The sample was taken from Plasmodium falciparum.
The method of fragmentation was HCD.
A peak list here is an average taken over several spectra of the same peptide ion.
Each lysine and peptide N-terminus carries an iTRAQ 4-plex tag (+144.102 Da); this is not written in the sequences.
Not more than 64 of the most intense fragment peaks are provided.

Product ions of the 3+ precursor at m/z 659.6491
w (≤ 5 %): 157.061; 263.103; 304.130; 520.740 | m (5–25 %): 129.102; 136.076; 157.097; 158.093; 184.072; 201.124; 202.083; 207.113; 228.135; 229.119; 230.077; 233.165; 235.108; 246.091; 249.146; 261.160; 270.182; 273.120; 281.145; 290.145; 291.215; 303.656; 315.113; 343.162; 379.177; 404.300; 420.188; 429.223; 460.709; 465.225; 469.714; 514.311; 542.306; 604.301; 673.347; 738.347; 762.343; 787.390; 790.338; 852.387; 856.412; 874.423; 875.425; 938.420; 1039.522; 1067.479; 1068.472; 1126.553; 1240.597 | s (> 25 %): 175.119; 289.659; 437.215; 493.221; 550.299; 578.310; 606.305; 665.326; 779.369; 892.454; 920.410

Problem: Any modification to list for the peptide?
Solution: Yes, namely oxidation on M2.

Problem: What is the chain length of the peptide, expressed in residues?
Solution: Residue count: 15.

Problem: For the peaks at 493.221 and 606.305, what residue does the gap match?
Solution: The separation is 113.084, consistent with leucine or isoleucine (L/I) at residue mass 113.084.

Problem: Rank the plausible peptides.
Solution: {"SM(ox)NIMNSFINDIFDR": "99%"}

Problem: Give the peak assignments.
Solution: 175.119 is y(1), 290.145 is y(2), 437.215 is y(3), 550.299 is y(4), 665.326 is y(5), 779.369 is y(6), 892.454 is y(7), 1039.522 is y(8), 1126.553 is y(9), 1240.597 is y(10), 379.177 is b(2), 493.221 is b(3), 606.305 is b(4), 938.420 is b(7), 158.093 is y(1)-NH3, 273.120 is y(2)-NH3, 420.188 is y(3)-NH3, 762.343 is y(6)-NH3, 875.425 is y(7)-NH3, 429.223 is b(3)-CH4SO, 542.306 is b(4)-CH4SO, 673.347 is b(5)-CH4SO, 787.390 is b(6)-CH4SO, 874.423 is b(7)-CH4SO, 920.410 is b(7)-H2O, 1067.479 is b(8)-H2O, 1068.472 is b(8)-NH3, 465.225 is a(3), 578.310 is a(4), 184.072 is internal-NS-H2O, 201.124 is internal-DI-CO, 202.083 is internal-NS, 207.113 is internal-SF-CO, 228.135 is internal-NI, 229.119 is internal-DI, 230.077 is internal-ND, 233.165 is internal-FI-CO, 235.108 is internal-SF, 246.091 is internal-MN, 261.160 is internal-FI, 263.103 is internal-FD, 343.162 is internal-IND

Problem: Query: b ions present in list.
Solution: b2, b3, b4 and b7.

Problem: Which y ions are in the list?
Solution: y1, y2, y3, y4, y5, y6, y7, y8, y9 and y10.

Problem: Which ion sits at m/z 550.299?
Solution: What appears at m/z 550.299 is y(4), namely the last 4 residues (IFDR), charge 1+.